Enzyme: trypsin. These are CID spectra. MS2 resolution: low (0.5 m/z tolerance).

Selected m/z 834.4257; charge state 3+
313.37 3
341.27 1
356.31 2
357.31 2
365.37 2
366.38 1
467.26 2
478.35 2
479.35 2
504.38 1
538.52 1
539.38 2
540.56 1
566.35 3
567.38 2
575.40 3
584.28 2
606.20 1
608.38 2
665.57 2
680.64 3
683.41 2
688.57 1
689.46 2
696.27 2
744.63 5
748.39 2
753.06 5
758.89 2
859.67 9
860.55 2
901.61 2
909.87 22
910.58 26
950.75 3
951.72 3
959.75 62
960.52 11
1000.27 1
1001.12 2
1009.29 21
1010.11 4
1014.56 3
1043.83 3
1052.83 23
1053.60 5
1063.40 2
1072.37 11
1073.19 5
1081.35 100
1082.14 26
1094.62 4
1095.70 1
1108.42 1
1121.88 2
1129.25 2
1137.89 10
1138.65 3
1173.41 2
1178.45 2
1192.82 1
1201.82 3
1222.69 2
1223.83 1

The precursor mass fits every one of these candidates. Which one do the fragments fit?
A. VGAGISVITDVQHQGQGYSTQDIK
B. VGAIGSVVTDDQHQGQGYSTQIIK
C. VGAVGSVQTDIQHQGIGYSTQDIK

Option B: VGAIGSVVTDDQHQGQGYSTQIIK. Totals of matched b and y ions: 10 for A, 22 for B and 7 for C.

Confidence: near certain, 99%
What each peak is:
689.46: y6
1094.62: y10
680.64: y12++ +HQ
744.63: y13++ +Q
859.67: y15++ +DD
909.87: y16++ +T
959.75: y17++ +V
1009.29: y18++ +V
1052.83: y19++ +S
1081.35: y20++ +G
1137.89: y21++ +I
758.89: y21+++
1201.82: y23++ +GA
683.41: b8
1014.56: b11 +TDD
1178.45: b23++
566.35: b7-H2O
665.57: b8-H2O
1072.37: y20-H2O++ or y20-NH3++
1095.70: y10 isotope